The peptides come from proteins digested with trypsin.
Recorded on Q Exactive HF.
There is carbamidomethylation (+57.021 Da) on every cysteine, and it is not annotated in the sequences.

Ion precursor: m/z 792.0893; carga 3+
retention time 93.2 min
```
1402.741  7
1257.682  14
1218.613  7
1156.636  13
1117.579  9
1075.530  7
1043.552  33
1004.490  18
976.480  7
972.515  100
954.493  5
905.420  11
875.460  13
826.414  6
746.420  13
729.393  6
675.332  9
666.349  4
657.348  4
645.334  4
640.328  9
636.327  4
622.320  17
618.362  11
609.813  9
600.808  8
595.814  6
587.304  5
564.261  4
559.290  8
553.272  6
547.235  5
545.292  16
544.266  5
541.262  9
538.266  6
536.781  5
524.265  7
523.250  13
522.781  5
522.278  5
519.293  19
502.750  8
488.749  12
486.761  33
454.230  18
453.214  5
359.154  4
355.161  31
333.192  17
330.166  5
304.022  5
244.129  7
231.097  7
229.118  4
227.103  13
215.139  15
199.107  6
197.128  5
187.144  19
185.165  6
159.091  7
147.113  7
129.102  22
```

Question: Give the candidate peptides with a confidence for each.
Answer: {"KDDTSKTEVITLAPEQVSVWK": "99%"}

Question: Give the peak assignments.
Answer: y8 = 972.52; y9 = 1043.55; y8^2 = 486.76; internal-PEQ = 355.16; y1-H2O = 129.10; internal-IT-CO = 187.14; y4 = 519.29; internal-PEQV = 454.23; b9 = 1004.49; y2 = 333.19; internal-IT = 215.14; y11 = 1257.68; y7 = 875.46; b2-NH3 = 227.10; y6 = 746.42; y10 = 1156.64; y5 = 618.36; b8 = 905.42; b11^2 = 609.81; internal-PEQVS = 541.26; b10 = 1117.58; b6 = 675.33; internal-PEQVSV = 640.33; b11-H2O^2 = 600.81; b9^2 = 502.75; b10^2 = 559.29; b2 = 244.13; internal-TE = 231.10; imm W = 159.09; b13 = 1402.74; y1 = 147.11; b11 = 1218.61; y6-NH3 = 729.39; y9^2 13C = 522.78; internal-TEV = 330.17; b5 = 547.24; internal-IT-H2O = 197.13; b8^2 = 453.21; y9^2 = 522.28; b3 = 359.15; b12-H2O^2 = 657.35; internal-EV = 229.12

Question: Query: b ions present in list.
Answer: b2, b3, b5, b6, b8, b9, b10, b11 and b13.

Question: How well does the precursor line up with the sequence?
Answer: The calculated value is m/z 792.0882, and the resulting error is +1.4 ppm.

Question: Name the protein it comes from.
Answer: C4-dicarboxylate-binding periplasmic protein (HCBAA847_1063, A0AAI8MML4), residues 289 to 309 (shared; other genes: 1).